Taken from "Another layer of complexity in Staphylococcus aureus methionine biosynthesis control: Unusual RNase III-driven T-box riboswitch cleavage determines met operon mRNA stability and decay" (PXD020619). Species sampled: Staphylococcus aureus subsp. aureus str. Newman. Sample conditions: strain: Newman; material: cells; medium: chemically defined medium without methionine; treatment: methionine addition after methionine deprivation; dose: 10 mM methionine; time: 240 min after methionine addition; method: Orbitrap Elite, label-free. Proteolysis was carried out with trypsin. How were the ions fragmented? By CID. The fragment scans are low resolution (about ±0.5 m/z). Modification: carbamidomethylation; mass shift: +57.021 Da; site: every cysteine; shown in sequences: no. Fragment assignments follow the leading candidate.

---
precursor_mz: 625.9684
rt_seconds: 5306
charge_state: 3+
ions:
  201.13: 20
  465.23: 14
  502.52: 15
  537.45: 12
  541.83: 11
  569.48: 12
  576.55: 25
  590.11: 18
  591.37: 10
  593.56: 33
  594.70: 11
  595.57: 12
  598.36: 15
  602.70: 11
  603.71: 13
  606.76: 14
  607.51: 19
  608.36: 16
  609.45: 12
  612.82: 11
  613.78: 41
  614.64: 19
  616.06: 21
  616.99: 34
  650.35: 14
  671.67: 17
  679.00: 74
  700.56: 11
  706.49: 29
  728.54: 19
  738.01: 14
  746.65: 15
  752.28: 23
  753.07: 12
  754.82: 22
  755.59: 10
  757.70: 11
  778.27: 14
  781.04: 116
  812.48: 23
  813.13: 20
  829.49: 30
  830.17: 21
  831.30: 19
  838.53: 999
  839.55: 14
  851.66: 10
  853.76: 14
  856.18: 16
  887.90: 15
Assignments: y5+ (593.56) | y12++ (679.00) | y14++ (781.04) | y15++ (838.53) | b2+ (201.13) | y15-H2O++ (829.49) | y5+ isotope (594.70)
Shortlist:
* TVN(+0.98)GFGIDHDILQASCK 95%
Matched intensity: 64%
Source protein: 2-isopropylmalate synthase (leuA, A6QIQ3)
Position in protein: 474-490
Order not fixed by the main ion series: T1-V2, G4-F5, G6-L12, Q13-K17